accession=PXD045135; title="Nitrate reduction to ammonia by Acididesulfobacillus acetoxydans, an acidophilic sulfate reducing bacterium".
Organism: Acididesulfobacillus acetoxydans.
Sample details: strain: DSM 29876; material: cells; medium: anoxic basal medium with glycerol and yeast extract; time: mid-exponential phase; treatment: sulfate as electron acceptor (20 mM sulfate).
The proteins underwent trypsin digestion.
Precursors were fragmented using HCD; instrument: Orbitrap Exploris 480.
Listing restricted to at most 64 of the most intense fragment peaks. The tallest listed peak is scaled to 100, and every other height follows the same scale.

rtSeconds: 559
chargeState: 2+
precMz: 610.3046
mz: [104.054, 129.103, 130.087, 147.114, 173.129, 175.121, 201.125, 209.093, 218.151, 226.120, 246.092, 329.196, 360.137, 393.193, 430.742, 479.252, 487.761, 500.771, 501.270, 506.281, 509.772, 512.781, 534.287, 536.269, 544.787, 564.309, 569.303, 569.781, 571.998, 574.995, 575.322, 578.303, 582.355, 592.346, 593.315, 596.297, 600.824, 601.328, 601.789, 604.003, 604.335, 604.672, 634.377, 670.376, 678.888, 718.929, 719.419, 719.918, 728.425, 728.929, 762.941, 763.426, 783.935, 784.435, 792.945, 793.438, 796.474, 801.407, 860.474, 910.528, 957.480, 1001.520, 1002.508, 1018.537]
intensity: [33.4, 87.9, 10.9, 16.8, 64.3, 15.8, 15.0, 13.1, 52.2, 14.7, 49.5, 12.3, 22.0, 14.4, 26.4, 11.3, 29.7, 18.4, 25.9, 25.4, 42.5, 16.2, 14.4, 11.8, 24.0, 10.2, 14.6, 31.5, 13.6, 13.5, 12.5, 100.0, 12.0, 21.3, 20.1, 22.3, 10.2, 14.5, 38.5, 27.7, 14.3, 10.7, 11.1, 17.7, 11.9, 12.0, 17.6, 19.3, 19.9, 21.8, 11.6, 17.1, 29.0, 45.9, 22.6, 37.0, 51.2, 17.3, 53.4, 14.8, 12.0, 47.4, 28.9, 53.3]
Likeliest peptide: MNNPEKLAM[Oxidation]R
Est. probability: 99%
Other contenders: n/a
Chemical formula: C49H86N16O16S2
Explained intensity: 34%
Bond coverage: 8 of 9
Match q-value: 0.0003
Source protein: D21 class N6 adenine-specific DNA methyltransferase signature (DEACI_1510, A0A8S0XW80)
Residues: 1-10
Organism: Acididesulfobacillus acetoxydans
Precursor neutral mass: 1218.595 Da
Order not shown by the fragments: A8-M9
Assigned peaks:
- 104.054: imm. M
- 175.121: y1
- 246.092: b2
- 329.196: y3-CH4SO
- 360.137: b3
- 393.193: y3
- 430.742: y7(2+)
- 479.252: y8-NH3(2+)
- 487.761: y8(2+)
- 506.281: y4
- 536.269: y9-NH3(2+)
- 544.787: y9(2+)
- 578.303: precursor-CH4SO(2+)
- 601.789: precursor-NH3(2+)
- 634.377: y5
- 763.426: y6
- 796.474: y7-CH4SO
- 860.474: y7